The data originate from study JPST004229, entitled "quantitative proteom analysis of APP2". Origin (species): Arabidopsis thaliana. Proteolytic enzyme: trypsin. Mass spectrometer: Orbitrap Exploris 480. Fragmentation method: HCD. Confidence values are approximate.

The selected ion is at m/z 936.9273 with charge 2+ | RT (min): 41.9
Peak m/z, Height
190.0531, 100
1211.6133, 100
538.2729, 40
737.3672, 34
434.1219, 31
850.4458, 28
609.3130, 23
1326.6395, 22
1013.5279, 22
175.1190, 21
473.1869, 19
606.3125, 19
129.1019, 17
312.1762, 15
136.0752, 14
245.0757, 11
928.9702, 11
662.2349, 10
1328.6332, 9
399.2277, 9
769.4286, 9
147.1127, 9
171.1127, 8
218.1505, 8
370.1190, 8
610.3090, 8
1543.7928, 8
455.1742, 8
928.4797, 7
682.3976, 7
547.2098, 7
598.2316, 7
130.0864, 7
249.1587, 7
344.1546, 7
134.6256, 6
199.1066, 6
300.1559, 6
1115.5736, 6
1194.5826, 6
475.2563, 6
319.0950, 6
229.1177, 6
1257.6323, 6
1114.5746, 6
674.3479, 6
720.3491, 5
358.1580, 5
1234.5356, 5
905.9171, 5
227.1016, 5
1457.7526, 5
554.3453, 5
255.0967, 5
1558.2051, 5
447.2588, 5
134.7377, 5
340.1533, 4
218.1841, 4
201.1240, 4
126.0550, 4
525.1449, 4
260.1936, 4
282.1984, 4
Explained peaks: y1 at 175.12; y2 at 312.18; y4 at 538.27; y5 at 609.31; y6 at 737.37; y7 at 850.45; y8 at 1013.53; y9 at 1114.57; y10 at 1211.61; y10(2+) at 606.31; y11 at 1326.64; b1 at 190.05; b2 at 319.10; b3 at 434.12; b4 at 547.21; b5 at 662.23; y6-NH3 at 720.35; y10-NH3 at 1194.58; b2-CH4SO at 255.10; b5-CH4SO at 598.23; int(PT-CO) at 171.11; int(PT) at 199.11; int(DL-CO) at 201.12; int(PE) at 227.10; int(DL) at 229.12; int(ED) at 245.08; int(EDL) at 358.16; int(EDLD) at 473.19; int(PTYI) at 475.26; int(PTYIQA) at 674.35; imm Y at 136.08; y9 13C at 1115.57
ID: (+42.01)-M(+15.99)EDLDPTYIQAPEHR
Posterior probability: 99%
Elemental formula: C80H121N21O29S
Calculated mass: 1871.8360 Da
Precursor neutral mass: 1871.840 Da